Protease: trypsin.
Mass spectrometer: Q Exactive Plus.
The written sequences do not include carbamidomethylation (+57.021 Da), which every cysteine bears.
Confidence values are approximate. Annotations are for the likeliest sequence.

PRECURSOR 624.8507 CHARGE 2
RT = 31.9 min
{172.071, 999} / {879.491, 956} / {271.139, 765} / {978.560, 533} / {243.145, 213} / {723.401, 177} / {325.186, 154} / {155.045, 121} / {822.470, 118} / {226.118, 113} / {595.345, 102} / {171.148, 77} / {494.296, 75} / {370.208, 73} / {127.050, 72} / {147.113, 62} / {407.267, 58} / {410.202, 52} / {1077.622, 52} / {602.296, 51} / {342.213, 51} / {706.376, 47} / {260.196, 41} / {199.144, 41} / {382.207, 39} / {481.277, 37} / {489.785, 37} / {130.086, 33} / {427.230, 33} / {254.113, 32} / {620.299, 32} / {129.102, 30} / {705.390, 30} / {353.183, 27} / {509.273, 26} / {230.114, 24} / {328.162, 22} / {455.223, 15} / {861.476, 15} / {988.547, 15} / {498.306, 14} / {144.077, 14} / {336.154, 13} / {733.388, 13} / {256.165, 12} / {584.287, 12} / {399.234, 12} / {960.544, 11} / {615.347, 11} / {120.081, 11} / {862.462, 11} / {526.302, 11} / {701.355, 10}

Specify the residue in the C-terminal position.
K, lysine.

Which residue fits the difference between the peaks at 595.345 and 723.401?
Taking the difference yields 128.056, in agreement with glutamine (Q), residue mass 128.059.

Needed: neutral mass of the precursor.
It comes to 1247.687 Da, via (m/z − 1.00728) × 2.

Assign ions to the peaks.
y1 +K	147.113
y2 +I	260.196
y3 +F	407.267
y4 +S	494.296
y5 +T	595.345
y6 +Q	723.401
y7 +V	822.470
y8 +G	879.491
y9 +V	978.560
y9^2	489.785
y10 +V	1077.622
b2 +GN	172.071
b3 +V	271.139
b4 +V	370.208
b5 +G	427.230
b6 +V	526.302
y1-18	129.102
y1-17	130.086
y6-18	705.390
y6-17	706.376
y8-18	861.476
y8-17	862.462
y9-18	960.544
b2-17	155.045
b3-17	254.113
b4-17	353.183
b5-17	410.202
b6-17	509.273
a2	144.077
a3	243.145
a4	342.213
a5	399.234
a6	498.306
internal-VV-28	171.148
internal-VV	199.144
internal-QT	230.114
internal-VVG	256.165
internal-TSF	336.154
immonium F	120.081

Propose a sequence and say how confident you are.
GNVVGVQTSFIK (confident)

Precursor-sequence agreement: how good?
Error in ppm: -0.4 (calculated m/z 624.8510).

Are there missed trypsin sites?
Zero missed sites.

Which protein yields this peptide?
Uncharacterized protein (NEZAVI_LOCUS6972, A0A9P0H7W1), residues 89 to 100.

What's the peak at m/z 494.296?
m/z 494.296 is y4: the last 4 residues (SFIK), charge 1+.